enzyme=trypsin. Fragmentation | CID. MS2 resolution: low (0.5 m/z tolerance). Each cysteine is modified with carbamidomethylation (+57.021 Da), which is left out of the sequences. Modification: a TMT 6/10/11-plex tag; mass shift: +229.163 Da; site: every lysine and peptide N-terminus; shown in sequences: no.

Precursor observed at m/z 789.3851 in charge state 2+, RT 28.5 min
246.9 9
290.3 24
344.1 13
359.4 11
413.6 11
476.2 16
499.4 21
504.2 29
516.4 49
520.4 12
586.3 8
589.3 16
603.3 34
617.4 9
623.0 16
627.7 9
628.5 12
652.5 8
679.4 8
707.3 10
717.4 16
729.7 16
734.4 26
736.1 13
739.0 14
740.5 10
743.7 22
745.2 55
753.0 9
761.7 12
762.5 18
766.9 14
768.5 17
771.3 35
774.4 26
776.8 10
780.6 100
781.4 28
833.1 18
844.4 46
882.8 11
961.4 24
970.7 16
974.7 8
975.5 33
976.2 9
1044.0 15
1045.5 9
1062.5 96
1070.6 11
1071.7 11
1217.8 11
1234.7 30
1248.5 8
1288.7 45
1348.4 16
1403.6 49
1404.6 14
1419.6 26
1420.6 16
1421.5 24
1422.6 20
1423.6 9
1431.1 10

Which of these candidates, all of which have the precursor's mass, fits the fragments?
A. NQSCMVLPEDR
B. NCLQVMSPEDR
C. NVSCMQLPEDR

Candidate B.

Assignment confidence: 0.99
Fragment matches: y2+ +DR = 290.3, y4+ +PE = 516.4, y5+ +S = 603.3, y6+ +M = 734.4, y8+ +QV = 961.4, y10+ +CL = 1234.7, b1+ +N = 344.1, b2+ +C = 504.2, b3+ +L = 617.4, b4+ +Q = 745.2, b5+ +V = 844.4, b6+ +M = 975.5, b7+ +S = 1062.5, b9+ +PE = 1288.7, b10+ +D = 1403.6, b7-NH3+ = 1045.5, a2+ = 476.2, a3+ = 589.3, a4+ = 717.4, prec-H2O++ = 780.6, b10+ M+1 = 1404.6